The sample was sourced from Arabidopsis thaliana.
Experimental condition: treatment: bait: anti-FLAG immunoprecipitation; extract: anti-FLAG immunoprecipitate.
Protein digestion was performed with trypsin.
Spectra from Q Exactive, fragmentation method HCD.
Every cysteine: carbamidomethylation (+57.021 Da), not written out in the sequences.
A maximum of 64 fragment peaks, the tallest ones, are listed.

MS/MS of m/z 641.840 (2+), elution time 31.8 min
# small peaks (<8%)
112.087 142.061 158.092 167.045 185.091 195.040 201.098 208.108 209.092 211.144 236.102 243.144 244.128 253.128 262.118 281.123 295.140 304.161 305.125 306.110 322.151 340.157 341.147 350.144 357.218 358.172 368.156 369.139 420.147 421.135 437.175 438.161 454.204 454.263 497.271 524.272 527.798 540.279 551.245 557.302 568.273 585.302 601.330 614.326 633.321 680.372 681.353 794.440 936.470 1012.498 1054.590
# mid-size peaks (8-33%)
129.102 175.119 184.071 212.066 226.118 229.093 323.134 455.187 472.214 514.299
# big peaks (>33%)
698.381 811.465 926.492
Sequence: NNKDLPSPIER
Conf.: very high, 99%
PTMs: none; Formula: C54H91N17O19; Matched intensity: 71%; Cleavages seen: 8 of 10; Specificity: one end was not made by the enzyme; Order not fixed by the main ion series: P8-I9
Marked peaks:
* 112.087 = imm. R-NH3
* 158.092 = y1-NH3+
* 175.119 = y1+
* 185.091 = int PS
* 201.098 = a2+
* 211.144 = int LP
* 212.066 = b2-NH3+
* 229.093 = b2+
* 243.144 = int NK
* 244.128 = int KD
* 304.161 = y2+
* 358.172 = int NKD
* 454.204 = b4-H2O+
* 454.263 = int KDLP
* 455.187 = b4-NH3+
* 472.214 = b4+
* 497.271 = y4-NH3+
* 514.299 = y4+
* 524.272 = int PSPIE
* 527.798 = y9++
* 557.302 = a5+
* 568.273 = b5-NH3+
* 585.302 = b5+
* 601.330 = y5+
* 633.321 = p-NH3++
* 680.372 = y6-H2O+
* 681.353 = y6-NH3+
* 698.381 = y6+
* 794.440 = y7-NH3+
* 811.465 = y7+
* 926.492 = y8+
* 1054.590 = y9+